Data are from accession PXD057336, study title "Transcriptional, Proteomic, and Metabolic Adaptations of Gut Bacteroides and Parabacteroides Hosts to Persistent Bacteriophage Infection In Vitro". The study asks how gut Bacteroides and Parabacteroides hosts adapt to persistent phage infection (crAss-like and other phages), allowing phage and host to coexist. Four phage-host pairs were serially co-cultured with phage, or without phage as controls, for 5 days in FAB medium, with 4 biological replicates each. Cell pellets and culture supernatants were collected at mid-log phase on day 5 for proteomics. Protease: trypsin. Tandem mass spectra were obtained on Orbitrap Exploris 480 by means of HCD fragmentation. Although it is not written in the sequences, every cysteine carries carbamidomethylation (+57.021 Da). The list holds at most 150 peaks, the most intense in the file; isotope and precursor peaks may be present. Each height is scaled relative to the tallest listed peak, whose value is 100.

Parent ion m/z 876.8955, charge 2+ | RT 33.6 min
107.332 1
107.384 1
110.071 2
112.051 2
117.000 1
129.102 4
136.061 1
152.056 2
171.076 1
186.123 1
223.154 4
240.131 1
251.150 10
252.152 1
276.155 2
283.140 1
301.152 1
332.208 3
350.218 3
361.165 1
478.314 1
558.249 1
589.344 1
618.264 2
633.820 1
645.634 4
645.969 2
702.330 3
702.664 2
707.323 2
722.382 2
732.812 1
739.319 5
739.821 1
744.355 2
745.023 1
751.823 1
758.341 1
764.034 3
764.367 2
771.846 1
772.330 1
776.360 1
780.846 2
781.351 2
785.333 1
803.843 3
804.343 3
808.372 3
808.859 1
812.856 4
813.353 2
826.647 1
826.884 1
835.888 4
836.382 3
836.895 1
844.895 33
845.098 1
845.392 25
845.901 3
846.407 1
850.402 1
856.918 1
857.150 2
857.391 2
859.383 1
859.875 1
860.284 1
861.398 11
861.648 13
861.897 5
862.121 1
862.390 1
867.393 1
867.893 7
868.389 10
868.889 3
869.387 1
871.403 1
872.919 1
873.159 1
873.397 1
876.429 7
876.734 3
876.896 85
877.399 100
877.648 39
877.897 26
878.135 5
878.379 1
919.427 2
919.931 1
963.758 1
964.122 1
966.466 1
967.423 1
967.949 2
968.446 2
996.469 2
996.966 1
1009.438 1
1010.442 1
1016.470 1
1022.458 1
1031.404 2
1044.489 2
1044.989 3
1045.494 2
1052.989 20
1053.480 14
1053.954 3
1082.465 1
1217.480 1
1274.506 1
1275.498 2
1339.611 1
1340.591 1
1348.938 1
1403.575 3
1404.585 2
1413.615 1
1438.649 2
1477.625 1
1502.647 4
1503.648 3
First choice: HLVKEDGSQAQM(+15.99)DEK and a sodium ion in place of a proton (+21.982 Da), position not fixed by the fragments
Conf.: strong, 90%
Precursor neutral mass: 1751.776 Da
Fragment annotation: 276.155 [y2], 1009.438 [y9], 1275.498 [y11], 1403.575 [y12], 1502.647 [y13], 751.823 [y13(2+)], 808.372 [y14(2+)], 251.150 [b2], 350.218 [b3], 478.314 [b4], 744.355 [b6], 1016.470 [b9], 1477.625 [b13], 739.319 [b13(2+)], 803.843 [b14(2+)], 129.102 [y1-18], 1438.649 [y13-64], 332.208 [b3-18], 871.403 [b8-17], 223.154 [a2], 844.895 [parent-64(2+)], 867.893 [parent-18(2+)], 868.389 [parent-17(2+)], 876.896 [parent(2+)], 110.071 [imm(H)], 252.152 [b2+i], 739.821 [b13(2+)+i], 804.343 [b14(2+)+i], 845.392 [parent-64(2+)+i], 845.901 [parent-64(2+)+2i], 846.407 [parent-64(2+)+3i], 868.889 [parent-17(2+)+i], 869.387 [parent-17(2+)+2i], 877.399 [parent(2+)+i], 877.897 [parent(2+)+2i], 1010.442 [y9+i], 1404.585 [y12+i], 1503.648 [y13+i]